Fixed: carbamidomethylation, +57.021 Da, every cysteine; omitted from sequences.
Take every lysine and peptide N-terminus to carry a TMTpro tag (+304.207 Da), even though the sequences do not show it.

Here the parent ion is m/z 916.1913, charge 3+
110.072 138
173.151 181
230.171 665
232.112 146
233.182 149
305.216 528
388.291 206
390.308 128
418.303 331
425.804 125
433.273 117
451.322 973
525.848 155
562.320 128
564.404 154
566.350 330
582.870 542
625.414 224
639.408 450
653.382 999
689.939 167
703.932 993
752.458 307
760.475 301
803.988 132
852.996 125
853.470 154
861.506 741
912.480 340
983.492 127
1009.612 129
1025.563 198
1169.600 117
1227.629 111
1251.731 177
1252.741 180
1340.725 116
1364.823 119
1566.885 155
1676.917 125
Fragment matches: 451.322 = y1, 566.350 = y2, 653.382 = y3, 752.458 = y4, 912.480 = y5, 1025.563 = y6, 1227.629 = y8, 1340.725 = y9, 418.303 = b1, 425.804 = b2++, 525.848 = b4++, 582.870 = b5++, 639.408 = b6++, 703.932 = b7++, 760.475 = b8++, 803.988 = b9++, 861.506 = b10++, 852.996 = b10-NH3++, 390.308 = a1, 305.216 = intact tag
Top candidate: LKAENLELSDLCVSDK - 99%
Error: +4.2 ppm
Matched intensity: 69%
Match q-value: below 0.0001

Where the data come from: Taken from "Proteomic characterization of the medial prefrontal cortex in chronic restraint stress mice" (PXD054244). Organism of origin: Mus musculus. Experimental condition: material: medial prefrontal cortex. Protease for the digest: trypsin. Note that the instrument was Orbitrap Fusion Lumos.